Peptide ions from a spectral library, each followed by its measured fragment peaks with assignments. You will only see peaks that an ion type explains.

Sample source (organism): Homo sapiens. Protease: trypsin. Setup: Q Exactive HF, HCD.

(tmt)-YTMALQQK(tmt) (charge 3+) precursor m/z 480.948
157.134;8 <int. AL-CO>,185.127;12 <int. AL>,230.170;95 <cleaved tag>,365.238;9 <a1>,376.276;82 <y1>
393.234;28 <b1>,466.286;9 <a2>,476.270;12 <b2-H2O>,487.308;28 <y2-NH3>,494.281;77 <b2>
504.334;45 <y2>,597.327;21 <a3>,607.311;13 <b3-H2O>,615.366;30 <y3-NH3>,625.322;100 <b3>
632.393;13 <y3>,668.364;19 <a4>,696.359;83 <b4>
Confidence in the match: near certain

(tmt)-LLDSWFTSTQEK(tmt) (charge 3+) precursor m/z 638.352
120.081;100 <immonium F>,159.092;50 <immonium W>,221.128;4 <int. FT-CO>,230.113;4 <int. TQ>,230.170;48 <cleaved tag>
249.123;4 <int. FT>,308.187;6 <y3-H2O^2>,315.259;9 <a1>,343.254;17 <b1>,376.276;44 <y1>
456.338;15 <b2>,487.308;10 <y2-H2O>,505.318;42 <y2>,571.365;71 <b3>,616.350;17 <y3-NH3>
630.402;8 <a4>,633.377;19 <y3>,640.386;14 <b4-H2O>,658.397;73 <b4>,734.425;12 <y4>
816.481;34 <a5>,821.456;11 <y5>,826.466;11 <b5-H2O>,844.476;41 <b5>,922.504;6 <y6>
963.549;5 <a6>,991.545;8 <b6>
Confidence in the match: near certain